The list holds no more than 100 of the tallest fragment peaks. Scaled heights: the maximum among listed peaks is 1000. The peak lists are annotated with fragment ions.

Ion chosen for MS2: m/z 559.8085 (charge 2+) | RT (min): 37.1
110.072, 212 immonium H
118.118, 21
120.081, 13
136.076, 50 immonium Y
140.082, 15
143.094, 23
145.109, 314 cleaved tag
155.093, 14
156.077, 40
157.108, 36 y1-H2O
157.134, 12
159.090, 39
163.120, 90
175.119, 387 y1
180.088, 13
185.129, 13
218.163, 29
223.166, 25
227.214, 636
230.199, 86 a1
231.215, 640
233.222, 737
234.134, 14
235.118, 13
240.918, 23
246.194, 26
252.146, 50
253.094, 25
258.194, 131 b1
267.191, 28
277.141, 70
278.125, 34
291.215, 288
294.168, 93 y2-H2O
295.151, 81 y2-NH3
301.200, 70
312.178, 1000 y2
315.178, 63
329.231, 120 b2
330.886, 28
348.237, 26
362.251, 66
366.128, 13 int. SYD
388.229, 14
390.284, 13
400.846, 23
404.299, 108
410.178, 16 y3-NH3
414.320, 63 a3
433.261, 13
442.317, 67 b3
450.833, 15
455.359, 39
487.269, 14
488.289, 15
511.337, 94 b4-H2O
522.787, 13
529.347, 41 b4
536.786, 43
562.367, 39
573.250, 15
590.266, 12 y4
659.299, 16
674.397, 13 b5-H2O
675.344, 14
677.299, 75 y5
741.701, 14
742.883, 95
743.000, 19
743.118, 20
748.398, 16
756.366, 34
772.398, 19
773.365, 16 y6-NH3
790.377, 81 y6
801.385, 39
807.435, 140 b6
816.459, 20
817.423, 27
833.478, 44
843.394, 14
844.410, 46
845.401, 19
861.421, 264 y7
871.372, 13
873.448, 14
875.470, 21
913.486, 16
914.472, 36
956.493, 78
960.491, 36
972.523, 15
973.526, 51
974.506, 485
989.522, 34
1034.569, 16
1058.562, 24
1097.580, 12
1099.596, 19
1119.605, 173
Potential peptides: {"[+144.1021]-LALSYDHR": "99%"}
Modifications: an iTRAQ 4-plex tag on the N-terminus
Monoisotopic mass: 1117.6002 Da
Mass error: +2.0 ppm
Precursor neutral mass: 1117.602 Da
Residues the ladder does not order: Y5-D6

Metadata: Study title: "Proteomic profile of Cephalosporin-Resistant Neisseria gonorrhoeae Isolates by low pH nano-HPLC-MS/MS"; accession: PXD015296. In terms of species, the sample is from Neisseria gonorrhoeae. Conditions of this sample: material: cells; medium: GC agar; time: 20 h growth; extract: whole-cell lysate, tryptic peptides; itraq channels: reference strain ATCC 49226 (114) and three cephalosporin-resistant clinical isolates (115, 116, 117). The peptides result from digestion with trypsin. The data come from Q Exactive.